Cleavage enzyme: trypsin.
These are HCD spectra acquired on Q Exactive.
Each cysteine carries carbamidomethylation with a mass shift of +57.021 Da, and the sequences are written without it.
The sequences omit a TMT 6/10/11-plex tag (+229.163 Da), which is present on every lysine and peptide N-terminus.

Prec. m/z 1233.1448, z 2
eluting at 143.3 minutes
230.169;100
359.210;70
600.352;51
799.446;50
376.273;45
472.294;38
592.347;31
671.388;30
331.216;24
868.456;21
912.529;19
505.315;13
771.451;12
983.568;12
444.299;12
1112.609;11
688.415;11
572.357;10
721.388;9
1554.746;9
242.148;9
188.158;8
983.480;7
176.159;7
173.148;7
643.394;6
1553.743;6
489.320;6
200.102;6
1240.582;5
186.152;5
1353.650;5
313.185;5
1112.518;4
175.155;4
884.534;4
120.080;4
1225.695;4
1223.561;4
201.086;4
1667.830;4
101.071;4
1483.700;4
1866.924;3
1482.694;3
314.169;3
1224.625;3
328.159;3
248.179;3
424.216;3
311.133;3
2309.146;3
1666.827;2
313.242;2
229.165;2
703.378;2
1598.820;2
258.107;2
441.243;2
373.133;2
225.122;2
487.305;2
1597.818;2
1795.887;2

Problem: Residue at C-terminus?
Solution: K, lysine.

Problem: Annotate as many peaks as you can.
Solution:
intact tag: 230.169
b1: 359.210
b3: 600.352
b5: 799.446
y1: 376.273
b2: 472.294
y3: 592.347
b4: 671.388
a1: 331.216
y5: 868.456
b6: 912.529
y2: 505.315
a5: 771.451
b7: 983.568
a2: 444.299
b8: 1112.609
a3: 572.357
y4: 721.388
y11 13C: 1554.746
int. LQ: 242.148
y6: 983.480
a4: 643.394
y11: 1553.743
int. QA: 200.102
y8: 1240.582
int. LQA: 313.185
y7: 1112.518
a6: 884.534
F immonium: 120.080
b9: 1225.695
y8-NH3: 1223.561
int. AE: 201.086
y12 13C: 1667.830
Q immonium: 101.071
y10 13C: 1483.700
y10: 1482.694
int. IAE: 314.169
parent-NH3 2+: 1224.625
int. QAQ: 328.159
y12: 1666.827
y4-H2O: 703.378
b12 13C: 1598.820
int. QE: 258.107
int. LQAQ: 441.243
int. QED: 373.133
y2-H2O: 487.305
b12: 1597.818

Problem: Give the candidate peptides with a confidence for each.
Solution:
1. ELQAQIAELQEDFESEK [firm, 99%]

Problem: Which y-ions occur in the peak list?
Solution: y1, y2, y3, y4, y5, y6, y7, y8, y10, y11 and y12.